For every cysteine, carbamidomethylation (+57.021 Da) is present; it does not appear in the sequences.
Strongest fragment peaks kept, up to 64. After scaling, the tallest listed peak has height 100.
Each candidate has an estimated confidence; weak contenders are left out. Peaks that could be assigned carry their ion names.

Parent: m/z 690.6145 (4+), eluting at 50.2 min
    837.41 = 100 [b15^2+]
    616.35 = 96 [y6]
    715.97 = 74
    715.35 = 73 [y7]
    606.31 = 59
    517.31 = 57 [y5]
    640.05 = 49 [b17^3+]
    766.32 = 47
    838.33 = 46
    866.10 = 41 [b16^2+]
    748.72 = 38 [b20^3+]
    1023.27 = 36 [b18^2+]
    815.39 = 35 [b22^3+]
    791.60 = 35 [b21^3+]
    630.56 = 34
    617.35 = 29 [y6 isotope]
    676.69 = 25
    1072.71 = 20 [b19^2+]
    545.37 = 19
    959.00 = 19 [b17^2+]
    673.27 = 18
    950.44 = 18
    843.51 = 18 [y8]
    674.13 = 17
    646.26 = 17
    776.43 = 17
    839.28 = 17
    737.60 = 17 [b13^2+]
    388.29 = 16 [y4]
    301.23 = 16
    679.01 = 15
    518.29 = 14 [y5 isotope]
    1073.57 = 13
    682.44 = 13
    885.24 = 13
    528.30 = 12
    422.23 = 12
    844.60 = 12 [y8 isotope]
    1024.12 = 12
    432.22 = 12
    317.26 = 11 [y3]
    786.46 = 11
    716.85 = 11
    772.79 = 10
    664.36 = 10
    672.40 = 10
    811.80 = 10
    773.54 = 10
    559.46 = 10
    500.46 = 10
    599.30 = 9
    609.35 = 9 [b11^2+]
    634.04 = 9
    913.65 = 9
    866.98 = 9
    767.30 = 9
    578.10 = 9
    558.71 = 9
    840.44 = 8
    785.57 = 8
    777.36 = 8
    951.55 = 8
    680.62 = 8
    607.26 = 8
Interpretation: LRQGHTPVEQAQQAEGWQVVEAAAR
ID confidence: 99%
Mods: none
Chemical formula: C118H187N39O38
Mass error: +14.1 ppm
Bonds covered: 10 of 24
Neutral mass: 2758.429 Da

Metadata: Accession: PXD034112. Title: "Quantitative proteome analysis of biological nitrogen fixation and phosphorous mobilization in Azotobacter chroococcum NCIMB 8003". Experimental condition: organism: Azotobacter chroococcum; strain: NCIMB 8003; material: cells. Proteins were digested with trypsin. Recorded with CID fragmentation (instrument: Orbitrap Fusion). Fragments were measured at unit resolution, so match them within 0.5 m/z.